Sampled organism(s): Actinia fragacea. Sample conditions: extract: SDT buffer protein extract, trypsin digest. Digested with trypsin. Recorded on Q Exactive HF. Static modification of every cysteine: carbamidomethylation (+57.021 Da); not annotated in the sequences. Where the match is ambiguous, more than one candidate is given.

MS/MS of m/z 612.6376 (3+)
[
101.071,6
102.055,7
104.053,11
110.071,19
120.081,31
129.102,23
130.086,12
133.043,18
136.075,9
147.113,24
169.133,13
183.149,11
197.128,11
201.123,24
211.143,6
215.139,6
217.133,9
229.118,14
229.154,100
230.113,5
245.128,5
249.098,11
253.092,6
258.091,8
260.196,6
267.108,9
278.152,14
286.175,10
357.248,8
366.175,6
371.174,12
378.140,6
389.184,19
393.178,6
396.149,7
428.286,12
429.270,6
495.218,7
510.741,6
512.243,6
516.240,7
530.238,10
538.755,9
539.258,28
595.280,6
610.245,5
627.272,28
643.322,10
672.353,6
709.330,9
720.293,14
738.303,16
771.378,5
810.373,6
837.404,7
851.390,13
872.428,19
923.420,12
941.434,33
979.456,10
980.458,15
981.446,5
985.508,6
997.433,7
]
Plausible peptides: {"EHEVQDLLTQIHDMK": 0.99}
Modified residues: none | Molecular formula: C78H126N22O27S | Precursor error: +1.4 ppm | Backbone bonds with an ion: 12 of 14 | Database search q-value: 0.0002 | Residues whose order the peaks leave open: E1-H2, Q5-D6
Explained peaks:
- 147.113: y1
- 278.152: y2
- 393.178: y3
- 530.238: y4
- 643.322: y5
- 771.378: y6
- 872.428: y7
- 985.508: y8
- 267.108: b2
- 396.149: b3
- 495.218: b4
- 738.303: b6
- 851.390: b7
- 129.102: y1-H2O
- 130.086: y1-NH3
- 249.098: b2-H2O
- 378.140: b3-H2O
- 720.293: b6-H2O
- 102.055: a1
- 366.175: internal HEV
- 101.071: immonium Q
- 104.053: immonium M
- 110.071: immonium H